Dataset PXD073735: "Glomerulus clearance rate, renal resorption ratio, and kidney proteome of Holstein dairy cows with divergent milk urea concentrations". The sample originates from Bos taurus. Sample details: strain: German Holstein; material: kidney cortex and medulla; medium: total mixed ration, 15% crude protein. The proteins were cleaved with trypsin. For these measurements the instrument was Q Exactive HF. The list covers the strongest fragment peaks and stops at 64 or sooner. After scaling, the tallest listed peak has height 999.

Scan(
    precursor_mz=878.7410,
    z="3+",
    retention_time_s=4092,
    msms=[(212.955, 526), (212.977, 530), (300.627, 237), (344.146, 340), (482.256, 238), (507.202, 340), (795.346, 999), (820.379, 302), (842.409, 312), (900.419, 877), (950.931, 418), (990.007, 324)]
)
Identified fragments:
b3+	344.146
b4+	507.202
y14++	795.346
y7+	820.379
y16++	900.419
y17++	950.931
Interpretation: LDDYLNTPLPEEIDADTRGDDEK
Assignment confidence: 90%
Mods: none; Molecular formula: C111H172N28O46; Bond coverage: 6 of 22; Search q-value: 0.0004; From protein: Chloride intracellular channel protein 5 (CLIC5, P35526); Protein positions: 333-355; Order not fixed by the main ion series: L1-D3, L5-N6, P8-L9, P10-D16, T17-K23